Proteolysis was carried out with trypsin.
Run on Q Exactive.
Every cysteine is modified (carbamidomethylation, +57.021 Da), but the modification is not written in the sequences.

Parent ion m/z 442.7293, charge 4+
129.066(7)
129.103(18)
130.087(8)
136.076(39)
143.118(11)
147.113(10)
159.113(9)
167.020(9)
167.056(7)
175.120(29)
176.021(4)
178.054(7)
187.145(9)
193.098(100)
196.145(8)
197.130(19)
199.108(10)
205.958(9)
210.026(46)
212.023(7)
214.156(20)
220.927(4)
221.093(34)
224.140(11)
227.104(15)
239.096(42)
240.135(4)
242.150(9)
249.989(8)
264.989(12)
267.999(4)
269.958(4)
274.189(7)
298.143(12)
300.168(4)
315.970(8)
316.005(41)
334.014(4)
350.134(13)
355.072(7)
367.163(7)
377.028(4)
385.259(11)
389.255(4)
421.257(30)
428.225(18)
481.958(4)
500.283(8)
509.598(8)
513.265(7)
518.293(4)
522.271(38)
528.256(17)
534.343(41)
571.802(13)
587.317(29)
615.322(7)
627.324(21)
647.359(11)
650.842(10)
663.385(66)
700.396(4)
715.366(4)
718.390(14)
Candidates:
#1 QIPEASVSTHAGKWEK 99%
Modified residues: none
Theoretical neutral mass: 1766.8951 Da
Mass error: -4.0 ppm
Share of listed intensity explained: 21%
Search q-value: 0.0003
Measured neutral mass: 1766.888 Da
Residues whose order the peaks leave open: Q1-I2, S8-T9, G12-E15
Labelled peaks: 129.103: y1-H2O; 130.087: y1-NH3; 147.113: y1; 214.156: a2; 224.140: b2-H2O; 240.135: y6^3+; 242.150: b2; 428.225: y7^2+; 509.598: y14^3+; 513.265: y9-H2O^2+; 522.271: y9^2+; 571.802: y10^2+; 615.322: y11^2+; 647.359: y5; 650.842: y12^2+; 715.366: y13^2+; 718.390: y6
Probable co-eluting peptide: GYEIFVR, 2+, precursor 442.24. Ions: 175.120: y1; 221.093: b2; 274.189: y2; 350.134: b3; 421.257: y3; 534.343: y4; 663.385: y5